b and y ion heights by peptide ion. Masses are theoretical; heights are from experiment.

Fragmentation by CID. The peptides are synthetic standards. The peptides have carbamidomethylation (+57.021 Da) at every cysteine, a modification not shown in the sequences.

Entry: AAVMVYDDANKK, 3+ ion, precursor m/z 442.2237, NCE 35
143.081  40 b2 / 242.150  30 b3 / 427.206  30 y7^2+ / 476.740  90 y8^2+ /
542.261  220 y9^2+ / 591.795  999 y10^2+ / 627.313  100 y11^2+

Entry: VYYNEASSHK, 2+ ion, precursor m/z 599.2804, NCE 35
263.139  340 b2 / 284.172  20 y2 / 371.204  60 y3 / 386.683  10 y7^2+ /
426.202  90 b3 / 458.236  220 y4 / 468.215  629 y8^2+ / 526.228  30 b9^2+ /
529.273  250 y5 / 540.245  30 b4 / 549.746  559 y9^2+ / 658.315  120 y6 /
669.288  50 b5 / 740.325  40 b6 / 772.358  470 y7 / 935.422  999 y8 /
1051.448  80 b9 / 1098.485  60 y9

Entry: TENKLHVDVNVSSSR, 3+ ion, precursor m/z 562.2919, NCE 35
231.098  210 b2 / 262.151  20 y2 / 325.167  20 y6^2+ / 345.140  30 b3 /
349.183  110 y3 / 362.193  190 b6^2+ / 374.701  20 y7^2+ / 411.727  200 b7^2+ /
436.215  919 y4 / 469.241  669 b8^2+ / 473.235  40 b4 / 481.749  70 y9^2+ /
518.775  290 b9^2+ / 535.283  400 y5 / 550.278  310 y10^2+ / 575.796  280 b10^2+ /
586.320  50 b5 / 606.820  120 y11^2+ / 625.330  400 b11^2+ / 649.326  599 y6 /
668.846  60 b12^2+ / 670.868  120 y12^2+ / 712.362  30 b13^2+ / 723.378  200 b6 /
727.889  999 y13^2+ / 748.395  320 y7 / 792.410  60 y14^2+ / 822.447  50 b7 /
863.422  480 y8 / 937.474  60 b8 / 962.490  130 y9 / 1036.542  40 b9 /
1099.549  20 y10 / 1150.585  10 b10

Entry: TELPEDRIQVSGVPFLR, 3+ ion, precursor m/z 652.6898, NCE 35
231.098  100 b2 / 344.182  80 b3 / 344.711  20 y6^2+ / 532.324  120 y4 /
541.777  50 b9^2+ / 591.312  40 b10^2+ / 631.393  30 y5 / 634.828  80 b11^2+ /
636.383  20 y11^2+ / 663.338  20 b12^2+ / 688.414  50 y6 / 693.896  20 y12^2+ /
712.873  110 b13^2+ / 758.418  20 y13^2+ / 775.446  70 y7 / 806.944  999 y14^2+ /
863.486  340 y15^2+ / 874.515  40 y8

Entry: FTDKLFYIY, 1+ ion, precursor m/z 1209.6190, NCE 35
492.245  30 b4 / 605.329  100 b5 / 718.381  20 y5 / 752.398  190 b6 /
846.476  20 y6 / 915.461  360 b7 / 1028.545  999 b8